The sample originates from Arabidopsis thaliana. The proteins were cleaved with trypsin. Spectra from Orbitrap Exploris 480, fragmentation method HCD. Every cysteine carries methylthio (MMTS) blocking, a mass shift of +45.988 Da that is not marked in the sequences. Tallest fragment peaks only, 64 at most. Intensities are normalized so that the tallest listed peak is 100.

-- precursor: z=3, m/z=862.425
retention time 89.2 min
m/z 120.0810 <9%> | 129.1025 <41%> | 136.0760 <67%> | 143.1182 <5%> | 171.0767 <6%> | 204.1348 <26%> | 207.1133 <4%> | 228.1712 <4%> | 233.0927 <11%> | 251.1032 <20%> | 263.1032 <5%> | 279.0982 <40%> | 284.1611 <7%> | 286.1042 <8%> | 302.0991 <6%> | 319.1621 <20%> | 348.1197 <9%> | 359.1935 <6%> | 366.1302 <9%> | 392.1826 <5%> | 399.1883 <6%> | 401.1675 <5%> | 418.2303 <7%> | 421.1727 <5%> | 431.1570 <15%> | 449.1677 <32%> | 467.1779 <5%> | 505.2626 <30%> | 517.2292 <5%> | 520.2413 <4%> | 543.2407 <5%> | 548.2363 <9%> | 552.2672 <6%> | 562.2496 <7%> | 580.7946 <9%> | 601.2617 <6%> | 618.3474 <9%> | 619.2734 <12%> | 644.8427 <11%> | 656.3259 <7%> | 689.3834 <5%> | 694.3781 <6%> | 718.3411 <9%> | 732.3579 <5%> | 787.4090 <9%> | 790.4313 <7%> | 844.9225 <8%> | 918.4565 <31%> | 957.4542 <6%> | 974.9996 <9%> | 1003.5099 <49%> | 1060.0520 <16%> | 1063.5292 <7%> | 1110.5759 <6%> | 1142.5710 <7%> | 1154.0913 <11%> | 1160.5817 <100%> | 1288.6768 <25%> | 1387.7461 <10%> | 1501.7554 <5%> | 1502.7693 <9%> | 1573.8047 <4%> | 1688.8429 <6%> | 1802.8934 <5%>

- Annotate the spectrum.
  204.1348 -> y2 +GK, 319.1621 -> y3 +D, 418.2303 -> y4 +V, 505.2626 -> y5 +S, 618.3474 -> y6 +I, 689.3834 -> y7 +A, 790.4313 -> y8 +T, 1063.5292 -> y11 +SGE, 1160.5817 -> y12 +P, 580.7946 -> y12^2, 1288.6768 -> y13 +K, 644.8427 -> y13^2, 1387.7461 -> y14 +V, 694.3781 -> y14^2, 1502.7693 -> y15 +D, 1573.8047 -> y16 +A, 787.4090 -> y16^2, 1688.8429 -> y17 +D, 844.9225 -> y17^2, 918.4565 -> y18^2 +F, 974.9996 -> y19^2 +I, 1003.5099 -> y20^2 +G, 1060.0520 -> y21^2 +L, 1110.5759 -> y22^2 +T, 1154.0913 -> y23^2 +S, 279.0982 -> b2 +YD, 366.1302 -> b3 +S, 467.1779 -> b4 +T, 129.1025 -> y1-H2O, 1142.5710 -> y12-H2O, 348.1197 -> b3-H2O, 449.1677 -> b4-H2O, 562.2496 -> b5-H2O, 619.2734 -> b6-H2O, 732.3579 -> b7-H2O, 251.1032 -> a2, 228.1712 -> int(VK), 263.1032 -> int(FD), 302.0991 -> int(DAD), 359.1935 -> int(STLG), 401.1675 -> int(DADV), 543.2407 -> int(PSGETA), 120.0810 -> immonium F, 136.0760 -> immonium Y

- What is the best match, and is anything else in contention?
  YDSTLGIFDADVKPSGETAISVDGK, secure

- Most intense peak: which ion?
  Peak at m/z 1160.5817, assigned y12: the last 12 residues (PSGETAISVDGK), charge 1+.

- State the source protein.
  Glyceraldehyde-3-phosphate dehydrogenase GAPA1, chloroplastic (GAPA1, P25856), residues 108 to 132; the same sequence is also encoded elsewhere (other genes: 1).